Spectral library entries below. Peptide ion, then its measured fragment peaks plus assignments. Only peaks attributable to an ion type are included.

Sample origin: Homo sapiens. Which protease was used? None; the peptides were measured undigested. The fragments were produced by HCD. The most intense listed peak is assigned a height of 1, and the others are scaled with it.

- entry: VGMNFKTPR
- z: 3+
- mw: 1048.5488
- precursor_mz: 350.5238
MZ                RelativeIntensity Annotation
-----------------------------------------------------
112.087           0.050             imm(R-NH3)
120.081           1.000             imm(F)
129.102           0.472             a2
158.092           0.061             y1-NH3
161.075           0.336             int. GM-CO
175.119           0.342             y1
189.069           0.191             int. GM
246.092           0.100             int. MN
255.146           0.107             y2-NH3
272.172           0.450             y2
303.112           0.163             int. GMN
324.696           0.106             y5++
355.210           0.060             y3-H2O
373.222           0.387             y3
381.718           0.153             y6++
447.235           0.053             y7++
475.749           0.190             y8++
501.315           0.631             y4
648.383           0.581             y5
745.392           0.240             y6-NH3
762.422           0.510             y6
END
Reliability: 99%

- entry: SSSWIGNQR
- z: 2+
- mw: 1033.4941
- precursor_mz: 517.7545
MZ                RelativeIntensity Annotation
-----------------------------------------------------
147.076           0.112             a2
157.061           0.068             b2-H2O
159.092           0.299             imm(W)
175.072           0.079             b2
175.119           0.053             y1
244.094           0.114             b3-H2O
246.124           0.155             int. SW-CO
256.108           0.040             int. SW-H2O
262.103           0.026             b3
274.119           0.170             int. SW
303.175           0.027             y2
361.153           0.029             int. SSW
378.691           0.042             y6-NH3++
387.203           0.033             y6++
417.223           0.066             y3
420.188           0.074             a4
430.173           0.082             b4-H2O
448.183           0.049             b4
457.219           0.029             y4-NH3
474.242           1.000             y4
587.326           0.708             y5
773.408           0.262             y6
860.436           0.266             y7
END
Reliability: 99%

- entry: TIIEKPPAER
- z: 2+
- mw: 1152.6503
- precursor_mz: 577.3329
MZ                RelativeIntensity Annotation
-----------------------------------------------------
175.119           0.072             y1
187.144           0.487             a2
215.139           0.491             b2
240.135           0.163             int. EK-H2O
243.133           0.104             int. IE
258.145           0.053             int. EK
285.156           0.029             y5++
286.152           0.025             y2-H2O
328.224           0.096             b3
349.204           0.062             y6++
371.232           0.029             int. IEK
395.195           0.021             int. PPAE
404.720           0.025             y7-H2O++
429.272           0.020             a4
457.265           0.050             b4
470.267           0.219             y8++
472.253           0.060             y4
526.809           0.030             y9++
552.275           0.023             y5-NH3
569.305           1.000             y5
697.401           0.269             y6
826.442           0.370             y7
939.529           0.376             y8
END
Reliability: 99%

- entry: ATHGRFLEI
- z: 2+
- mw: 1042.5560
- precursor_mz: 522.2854
MZ                RelativeIntensity Annotation
-----------------------------------------------------
110.071           0.262             imm(H)
120.081           0.064             imm(F)
132.102           0.113             y1
145.097           0.141             a2
173.092           0.083             b2
239.113           0.034             int. TH
243.134           0.163             y2-H2O
261.144           0.033             y2
292.142           0.062             b3-H2O
310.151           0.065             b3
335.675           0.047             b6++
392.218           0.055             b7++
427.240           0.051             y7-H2O++
436.243           1.000             y7++
456.737           0.270             b8++
486.766           0.148             y8++
513.277           0.046             precursor-H2O++
670.339           0.048             b6
677.400           0.040             y5
734.417           0.724             y6
755.430           0.081             a7
766.394           0.041             b7-NH3
783.424           0.101             b7
871.481           0.417             y7
884.474           0.044             a8
912.467           0.143             b8
END
Reliability: 99%